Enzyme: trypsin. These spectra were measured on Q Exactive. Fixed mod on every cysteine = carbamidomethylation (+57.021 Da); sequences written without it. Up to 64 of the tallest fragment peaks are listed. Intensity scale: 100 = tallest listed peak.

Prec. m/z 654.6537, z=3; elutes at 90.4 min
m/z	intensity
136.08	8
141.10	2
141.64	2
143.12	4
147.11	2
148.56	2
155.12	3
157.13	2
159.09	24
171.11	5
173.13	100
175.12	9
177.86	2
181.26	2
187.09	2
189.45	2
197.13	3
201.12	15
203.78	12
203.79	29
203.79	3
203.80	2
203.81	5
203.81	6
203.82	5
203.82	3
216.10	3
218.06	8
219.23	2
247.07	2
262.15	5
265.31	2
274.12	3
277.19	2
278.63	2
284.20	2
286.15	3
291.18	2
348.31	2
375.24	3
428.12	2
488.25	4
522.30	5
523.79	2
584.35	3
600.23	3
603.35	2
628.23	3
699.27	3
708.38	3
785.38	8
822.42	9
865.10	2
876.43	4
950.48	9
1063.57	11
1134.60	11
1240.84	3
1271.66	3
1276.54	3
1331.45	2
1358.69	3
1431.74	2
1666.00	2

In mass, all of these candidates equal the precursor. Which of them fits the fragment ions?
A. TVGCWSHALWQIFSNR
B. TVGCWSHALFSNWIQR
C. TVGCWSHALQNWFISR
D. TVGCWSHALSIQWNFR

Which one? C, TVGCWSHALQNWFISR.

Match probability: 0.99
Interpreted peaks: {"a2+": 173.13, "immonium W": 159.09, "b2+": 201.12, "y9+": 1134.60, "y8+": 1063.57, "y7+": 950.48, "y1+": 175.12, "y6+": 822.42, "int GC": 218.06, "y2+": 262.15, "y4+": 522.30, "y10+": 1271.66, "int WS": 274.12, "y3+": 375.24, "y11+": 1358.69, "y5+": 708.38}